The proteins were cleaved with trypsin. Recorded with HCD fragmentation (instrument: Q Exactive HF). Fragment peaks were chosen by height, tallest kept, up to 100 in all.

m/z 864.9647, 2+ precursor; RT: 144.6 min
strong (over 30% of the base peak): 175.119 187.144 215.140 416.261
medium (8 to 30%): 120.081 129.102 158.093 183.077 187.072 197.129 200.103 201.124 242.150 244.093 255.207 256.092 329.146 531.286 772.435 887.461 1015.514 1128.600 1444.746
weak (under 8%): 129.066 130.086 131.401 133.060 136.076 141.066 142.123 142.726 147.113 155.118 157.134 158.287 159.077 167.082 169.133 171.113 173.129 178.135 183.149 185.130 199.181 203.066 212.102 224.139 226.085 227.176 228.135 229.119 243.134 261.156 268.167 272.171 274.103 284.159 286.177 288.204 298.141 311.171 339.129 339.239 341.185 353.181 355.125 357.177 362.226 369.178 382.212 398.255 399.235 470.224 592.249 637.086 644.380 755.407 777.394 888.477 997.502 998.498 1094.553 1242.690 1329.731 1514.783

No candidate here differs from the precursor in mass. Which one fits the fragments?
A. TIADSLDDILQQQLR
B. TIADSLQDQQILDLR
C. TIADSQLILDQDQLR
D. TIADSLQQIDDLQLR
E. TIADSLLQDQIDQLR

E, namely TIADSLLQDQIDQLR.

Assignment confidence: 0.99
Explained peaks:
157.134: int IA-CO
158.093: y(1)-NH3
159.077: int AD-CO
173.129: int SL-CO
175.119: y(1)
185.130: int IA
187.072: int AD
187.144: a(2)
197.129: b(2)-H2O
199.181: int LL-CO
201.124: int SL
203.066: int DS
215.140: b(2)
227.176: int LL
229.119: int ID
242.150: int LQ
244.093: int QD
256.092: int ADS-H2O
268.167: b(3)-H2O
274.103: int ADS
286.177: b(3)
288.204: y(2)
357.177: int LQD
398.255: y(3)-H2O
399.235: y(3)-NH3
416.261: y(3)
470.224: b(5)-H2O
531.286: y(4)
644.380: y(5)
755.407: y(6)-NH3
772.435: y(6)
887.461: y(7)
997.502: y(8)-H2O
998.498: y(8)-NH3
1015.514: y(8)
1128.600: y(9)
1514.783: y(13)